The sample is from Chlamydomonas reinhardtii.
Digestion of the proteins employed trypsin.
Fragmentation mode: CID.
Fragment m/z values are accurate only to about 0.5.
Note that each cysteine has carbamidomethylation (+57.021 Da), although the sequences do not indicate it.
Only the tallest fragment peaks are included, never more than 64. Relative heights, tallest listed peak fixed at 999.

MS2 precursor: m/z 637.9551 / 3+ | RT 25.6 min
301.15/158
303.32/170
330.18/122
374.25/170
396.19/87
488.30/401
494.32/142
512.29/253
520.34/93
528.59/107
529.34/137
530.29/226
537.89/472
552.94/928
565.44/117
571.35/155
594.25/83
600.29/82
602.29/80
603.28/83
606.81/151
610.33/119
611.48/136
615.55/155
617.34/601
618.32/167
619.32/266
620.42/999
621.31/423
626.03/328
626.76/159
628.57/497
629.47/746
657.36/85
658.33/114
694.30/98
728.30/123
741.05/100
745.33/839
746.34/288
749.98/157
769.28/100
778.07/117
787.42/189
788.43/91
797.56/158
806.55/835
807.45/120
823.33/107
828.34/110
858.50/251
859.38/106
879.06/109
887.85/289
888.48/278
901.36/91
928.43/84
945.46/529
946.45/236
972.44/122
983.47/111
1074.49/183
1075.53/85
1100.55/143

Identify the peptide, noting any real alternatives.
HYLNATAGTCEEMMKR [almost certain]

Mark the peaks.
y2+ = 303.32, y4+ = 565.44, y5+ = 694.30, y6+ = 823.33, y7+ = 983.47, y10++ = 606.81, y11++ = 657.36, y13++ = 749.98, y14++ = 806.55, y14+++ = 537.89, y15++ = 887.85, b2+ = 301.15, b8+ = 828.34, b3-H2O+ = 396.19, y9++ or a5+ = 571.35

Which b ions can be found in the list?
b2 and b8.

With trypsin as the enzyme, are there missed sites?
Cleavage was missed after K15, for a total of 1.

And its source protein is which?
Ribulose bisphosphate carboxylase large chain (rbcL, P00877), residues 238 to 253.